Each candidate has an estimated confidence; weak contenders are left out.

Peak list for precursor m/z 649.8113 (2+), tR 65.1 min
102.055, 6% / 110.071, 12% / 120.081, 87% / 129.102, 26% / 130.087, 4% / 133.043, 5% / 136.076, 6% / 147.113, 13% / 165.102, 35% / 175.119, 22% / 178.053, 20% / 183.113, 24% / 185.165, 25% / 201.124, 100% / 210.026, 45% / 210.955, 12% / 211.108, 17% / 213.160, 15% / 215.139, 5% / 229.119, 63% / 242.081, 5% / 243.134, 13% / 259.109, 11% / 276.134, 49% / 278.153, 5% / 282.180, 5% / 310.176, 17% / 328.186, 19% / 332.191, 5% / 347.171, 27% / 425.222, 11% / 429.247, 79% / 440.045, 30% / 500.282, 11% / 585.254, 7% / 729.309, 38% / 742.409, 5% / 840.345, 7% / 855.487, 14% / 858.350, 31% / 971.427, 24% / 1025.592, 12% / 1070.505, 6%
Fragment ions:
y1: 147.113
y2: 278.153
y3: 425.222
y4: 585.254
y6: 729.309
y7: 858.350
y8: 971.427
y9: 1070.505
b2: 229.119
b3: 328.186
y1-H2O: 129.102
y1-NH3: 130.087
y7-H2O: 840.345
b2-H2O: 211.108
b3-H2O: 310.176
a1: 102.055
a2: 201.124
internal-VL-CO: 185.165
internal-VL: 213.160
internal-LE-CO: 215.139
internal-LE: 243.134
Imm-F: 120.081
Imm-C(cam): 133.043
Proposed peptide: EVVLEGSC[Carbamidomethyl]FMK (99%)
Theoretical neutral mass: 1297.6046 Da; Precursor mass error: +2.6 ppm; Cleavages seen: 8 of 10; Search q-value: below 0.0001; Precursor neutral mass: 1297.608 Da; Residues whose order the peaks leave open: E1-V2, G6-S7

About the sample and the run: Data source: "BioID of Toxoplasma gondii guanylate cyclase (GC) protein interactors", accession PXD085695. The biological source of the sample is Toxoplasma gondii RH. Sample details: strain: RH; material: tachyzoites (purified from human foreskin fibroblasts); treatment: biotin 160 µM; time: 18 h; medium: D10 medium on human foreskin fibroblasts; extract: streptavidin pull-down of biotinylated proteins, on-bead trypsin digest. The proteins underwent trypsin digestion. The spectra were recorded on Q Exactive.